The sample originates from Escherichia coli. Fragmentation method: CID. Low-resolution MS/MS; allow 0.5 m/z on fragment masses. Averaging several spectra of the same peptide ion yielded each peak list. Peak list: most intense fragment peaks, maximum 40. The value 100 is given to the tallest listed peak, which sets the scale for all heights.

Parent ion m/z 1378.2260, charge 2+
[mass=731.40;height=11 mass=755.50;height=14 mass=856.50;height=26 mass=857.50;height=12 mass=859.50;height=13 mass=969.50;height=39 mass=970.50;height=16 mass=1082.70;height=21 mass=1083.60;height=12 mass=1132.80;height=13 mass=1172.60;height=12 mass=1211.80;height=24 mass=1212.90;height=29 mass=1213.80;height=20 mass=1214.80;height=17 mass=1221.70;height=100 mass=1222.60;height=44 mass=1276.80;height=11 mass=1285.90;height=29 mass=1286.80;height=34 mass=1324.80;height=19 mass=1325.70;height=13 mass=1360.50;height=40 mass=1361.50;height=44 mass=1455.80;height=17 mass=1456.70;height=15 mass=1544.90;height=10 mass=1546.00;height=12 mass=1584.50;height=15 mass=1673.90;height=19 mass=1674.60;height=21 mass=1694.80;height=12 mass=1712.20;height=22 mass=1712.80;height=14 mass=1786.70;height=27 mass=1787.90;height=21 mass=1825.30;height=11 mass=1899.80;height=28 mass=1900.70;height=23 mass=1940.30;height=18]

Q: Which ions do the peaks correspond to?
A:
y7	755.50
y8 +T	856.50
y9 +L	969.50
y10 +I	1082.70
y11 +E	1211.80
y12 +L	1324.80
y13 +M	1455.80
y15 +QQ	1712.20
y22++	1221.70
y23++ +K	1285.90
b11	1172.60
b14 +QML	1544.90
b15 +E	1673.90
b16 +I	1786.70
b17 +L	1899.80
y23-H2O++	1276.80
y8 isotope	857.50
y9 isotope	970.50
y10 isotope	1083.60
y12 isotope	1325.70
y13 isotope	1456.70
b14 isotope	1546.00
b17 isotope	1900.70

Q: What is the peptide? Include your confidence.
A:
1. GQKPGEGYNIQQMLEILTAQNVPVK | 99%